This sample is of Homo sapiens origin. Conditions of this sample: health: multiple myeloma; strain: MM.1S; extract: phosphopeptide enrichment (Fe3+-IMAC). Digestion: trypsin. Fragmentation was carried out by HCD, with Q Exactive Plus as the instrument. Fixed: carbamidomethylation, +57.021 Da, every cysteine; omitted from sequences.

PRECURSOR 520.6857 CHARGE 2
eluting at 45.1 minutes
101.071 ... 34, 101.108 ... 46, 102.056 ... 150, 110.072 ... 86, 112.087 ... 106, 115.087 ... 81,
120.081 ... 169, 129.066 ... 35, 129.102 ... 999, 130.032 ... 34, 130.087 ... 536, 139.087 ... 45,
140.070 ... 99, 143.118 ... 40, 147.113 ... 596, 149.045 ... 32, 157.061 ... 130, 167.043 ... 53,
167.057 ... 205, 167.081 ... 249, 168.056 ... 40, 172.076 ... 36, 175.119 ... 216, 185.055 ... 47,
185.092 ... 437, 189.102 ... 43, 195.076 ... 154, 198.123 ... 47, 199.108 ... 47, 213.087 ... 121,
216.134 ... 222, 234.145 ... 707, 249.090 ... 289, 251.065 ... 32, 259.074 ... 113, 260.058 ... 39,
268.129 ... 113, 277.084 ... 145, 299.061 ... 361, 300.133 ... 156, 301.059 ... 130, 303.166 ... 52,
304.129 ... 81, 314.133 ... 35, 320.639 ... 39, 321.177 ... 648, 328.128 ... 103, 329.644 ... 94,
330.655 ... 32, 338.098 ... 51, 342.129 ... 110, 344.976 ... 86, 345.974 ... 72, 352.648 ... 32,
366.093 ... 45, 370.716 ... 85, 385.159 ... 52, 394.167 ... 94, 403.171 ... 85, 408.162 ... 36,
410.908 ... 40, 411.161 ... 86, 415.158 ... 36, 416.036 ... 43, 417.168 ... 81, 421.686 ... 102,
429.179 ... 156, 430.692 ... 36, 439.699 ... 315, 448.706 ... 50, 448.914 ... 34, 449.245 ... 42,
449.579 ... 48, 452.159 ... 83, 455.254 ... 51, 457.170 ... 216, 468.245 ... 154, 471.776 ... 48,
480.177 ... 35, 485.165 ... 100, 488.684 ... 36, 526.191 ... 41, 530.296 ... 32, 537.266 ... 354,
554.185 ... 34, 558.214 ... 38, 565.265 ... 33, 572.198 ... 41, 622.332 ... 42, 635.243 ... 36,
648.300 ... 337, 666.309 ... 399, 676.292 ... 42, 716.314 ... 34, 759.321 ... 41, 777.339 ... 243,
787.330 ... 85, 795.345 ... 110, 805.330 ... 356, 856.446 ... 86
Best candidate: M[Oxidation]EES[Phospho]FSSK
Estimated probability: 0.99
Formula: C39H62N9O20PS
Calculated monoisotopic mass: 1039.3569 Da
Share of listed intensity explained: 45%
Source protein: Lamina-associated polypeptide 2, isoforms beta/gamma (TMPO, P42167)
Residues: 382-389
What each peak is:
129.102: y(1)-H2O
234.145: y(2)
321.177: y(3)
147.113: y(1)
130.087: y(1)-NH3
666.309: y(6)-H3PO4
537.266: y(5)-H3PO4
249.090: a(2)
216.134: y(2)-H2O
120.081: immonium F
468.245: y(4)
102.056: immonium E
277.084: b(2)
213.087: b(2)-CH4SO
259.074: b(2)-H2O
795.345: y(7)-H3PO4
342.129: b(3)-CH4SO
303.166: y(3)-H2O
101.108: immonium K
635.243: y(5)
488.684: precursor-CH4SO++